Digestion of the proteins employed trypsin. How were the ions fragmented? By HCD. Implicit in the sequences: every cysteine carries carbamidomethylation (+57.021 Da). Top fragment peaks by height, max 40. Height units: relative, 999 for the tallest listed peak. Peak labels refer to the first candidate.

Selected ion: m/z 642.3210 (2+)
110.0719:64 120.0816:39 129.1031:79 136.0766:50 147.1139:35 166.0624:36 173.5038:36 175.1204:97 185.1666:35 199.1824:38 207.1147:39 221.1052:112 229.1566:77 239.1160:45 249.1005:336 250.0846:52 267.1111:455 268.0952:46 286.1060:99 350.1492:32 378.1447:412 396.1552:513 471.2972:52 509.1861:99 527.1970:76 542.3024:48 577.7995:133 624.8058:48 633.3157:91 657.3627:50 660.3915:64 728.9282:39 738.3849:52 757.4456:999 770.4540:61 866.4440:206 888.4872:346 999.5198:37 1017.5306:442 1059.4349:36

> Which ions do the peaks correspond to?
175.1204: y1
660.3915: y6
757.4456: y7
888.4872: y8
1017.5306: y9
577.7995: y10(2+)
267.1111: b2
396.1552: b3
527.1970: b4
999.5198: y9-18
249.1005: b2-18
378.1447: b3-18
509.1861: b4-18
239.1160: a2
633.3157: precursor-18(2+)
110.0719: H immonium

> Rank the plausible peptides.
EHEMPGLMAIR
How sure: 0.99
Close rivals: n/a

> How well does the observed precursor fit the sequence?
By calculation the m/z is 642.3154, which means an error of +8.7 ppm.